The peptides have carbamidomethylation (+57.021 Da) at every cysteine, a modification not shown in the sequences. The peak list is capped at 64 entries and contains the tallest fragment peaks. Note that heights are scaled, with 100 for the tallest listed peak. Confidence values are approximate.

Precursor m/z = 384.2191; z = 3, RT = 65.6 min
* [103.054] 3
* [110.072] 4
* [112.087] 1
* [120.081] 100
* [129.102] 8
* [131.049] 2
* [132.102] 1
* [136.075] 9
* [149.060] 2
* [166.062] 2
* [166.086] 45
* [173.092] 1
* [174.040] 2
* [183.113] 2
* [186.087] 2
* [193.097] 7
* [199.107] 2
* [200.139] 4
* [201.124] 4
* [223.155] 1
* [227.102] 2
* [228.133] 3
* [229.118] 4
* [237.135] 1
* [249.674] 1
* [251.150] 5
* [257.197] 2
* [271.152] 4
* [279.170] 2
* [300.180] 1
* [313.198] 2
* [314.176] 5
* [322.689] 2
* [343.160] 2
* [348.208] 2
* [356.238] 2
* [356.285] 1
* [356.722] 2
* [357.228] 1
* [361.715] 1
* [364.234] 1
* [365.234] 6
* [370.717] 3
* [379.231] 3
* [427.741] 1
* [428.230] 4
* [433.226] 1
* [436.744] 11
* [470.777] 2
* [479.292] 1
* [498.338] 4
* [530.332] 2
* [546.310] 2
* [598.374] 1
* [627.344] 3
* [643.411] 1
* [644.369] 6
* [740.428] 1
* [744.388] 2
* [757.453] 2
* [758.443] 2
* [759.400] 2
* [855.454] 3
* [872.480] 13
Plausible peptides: {"KKTTANLDLF": "confident"}
Elemental formula: C52H87N13O16
Error: -3.4 ppm
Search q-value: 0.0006
Source protein: Rap guanine nucleotide exchange factor 4 (RAPGEF4, Q8WZA2)
Position in protein: 807-816
Observed mass: 1149.635 Da
Residues the ladder does not order: T3-A5
Assignments: imm. F (120.081) | b2++ (129.102) | y1 (166.086) | int TA (173.092) | int AN (186.087) | int NL-CO (200.139) | int LD-CO (201.124) | int NL (228.133) | int LD (229.118) | b2 (257.197) | y2 (279.170) | b6-NH3++ (314.176) | b6++ (322.689) | int NLD (343.160) | b7-NH3++ (370.717) | b7++ (379.231) | b8-H2O++ (427.741) | b8-NH3++ (428.230) | b8++ (436.744) | b5 (530.332) | b6-NH3 (627.344) | b6 (644.369) | b7-NH3 (740.428) | b7 (757.453) | b8-NH3 (855.454) | b8 (872.480)

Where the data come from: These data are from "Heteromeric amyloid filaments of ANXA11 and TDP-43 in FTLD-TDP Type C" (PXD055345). Species of origin: Homo sapiens. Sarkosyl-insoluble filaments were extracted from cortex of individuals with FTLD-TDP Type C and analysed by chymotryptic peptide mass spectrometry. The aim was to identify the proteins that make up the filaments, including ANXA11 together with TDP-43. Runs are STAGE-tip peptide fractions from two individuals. Sample conditions: material: prefrontal cortex, sarkosyl-insoluble filament extract; clinical group: FTLD-TDP type C; extract: sarkosyl-insoluble, chymotrypsin digest; fraction: 4. Proteins were digested with chymotrypsin. Note that the data were acquired on Q Exactive Plus with HCD fragmentation.